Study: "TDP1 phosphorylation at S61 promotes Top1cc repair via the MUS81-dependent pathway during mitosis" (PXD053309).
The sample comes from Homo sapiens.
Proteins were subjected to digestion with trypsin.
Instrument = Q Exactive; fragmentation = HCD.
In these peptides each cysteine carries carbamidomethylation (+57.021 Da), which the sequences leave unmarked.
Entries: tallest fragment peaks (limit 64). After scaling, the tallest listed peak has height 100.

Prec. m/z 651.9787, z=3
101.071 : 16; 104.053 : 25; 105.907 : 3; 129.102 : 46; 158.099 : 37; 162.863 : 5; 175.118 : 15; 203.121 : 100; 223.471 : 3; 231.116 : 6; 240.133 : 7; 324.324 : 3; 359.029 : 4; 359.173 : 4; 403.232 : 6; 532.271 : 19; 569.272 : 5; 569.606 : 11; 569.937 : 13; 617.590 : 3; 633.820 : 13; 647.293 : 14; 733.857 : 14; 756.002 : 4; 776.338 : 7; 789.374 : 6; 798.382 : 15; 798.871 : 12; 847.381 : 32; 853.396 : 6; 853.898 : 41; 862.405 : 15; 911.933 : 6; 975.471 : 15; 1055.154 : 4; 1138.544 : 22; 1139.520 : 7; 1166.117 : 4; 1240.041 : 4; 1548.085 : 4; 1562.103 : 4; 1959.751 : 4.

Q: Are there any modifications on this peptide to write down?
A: Yes. Mods: deamidation on Q15.

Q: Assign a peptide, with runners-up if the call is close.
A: MVQEAEKYKAEDEVQ(+0.98)R, 98%

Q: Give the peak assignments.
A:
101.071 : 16 [imm. Q]; 104.053 : 25 [imm. M]; 105.907 : 3 [unassigned]; 129.102 : 46 [unassigned]; 158.099 : 37 [unassigned]; 162.863 : 5 [unassigned]; 175.118 : 15 [y1]; 203.121 : 100 [a2]; 223.471 : 3 [unassigned]; 231.116 : 6 [b2]; 240.133 : 7 [unassigned]; 324.324 : 3 [unassigned]; 359.029 : 4 [unassigned]; 359.173 : 4 [b3]; 403.232 : 6 [y3]; 532.271 : 19 [y4]; 569.272 : 5 [unassigned]; 569.606 : 11 [unassigned]; 569.937 : 13 [unassigned]; 617.590 : 3 [unassigned]; 633.820 : 13 [y10^2]; 647.293 : 14 [y5]; 733.857 : 14 [y12^2]; 756.002 : 4 [unassigned]; 776.338 : 7 [y6]; 789.374 : 6 [y13-H2O^2]; 798.382 : 15 [y13^2]; 798.871 : 12 [unassigned]; 847.381 : 32 [y7]; 853.396 : 6 [y14-H2O^2]; 853.898 : 41 [y14-NH3^2]; 862.405 : 15 [y14^2]; 911.933 : 6 [y15^2]; 975.471 : 15 [y8]; 1055.154 : 4 [unassigned]; 1138.544 : 22 [y9]; 1139.520 : 7 [unassigned]; 1166.117 : 4 [unassigned]; 1240.041 : 4 [unassigned]; 1548.085 : 4 [unassigned]; 1562.103 : 4 [unassigned]; 1959.751 : 4 [unassigned].

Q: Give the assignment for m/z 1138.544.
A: The peak at m/z 1138.544 is assigned to y9, which represents the last 9 residues (YKAEDEVQR), charge 1+.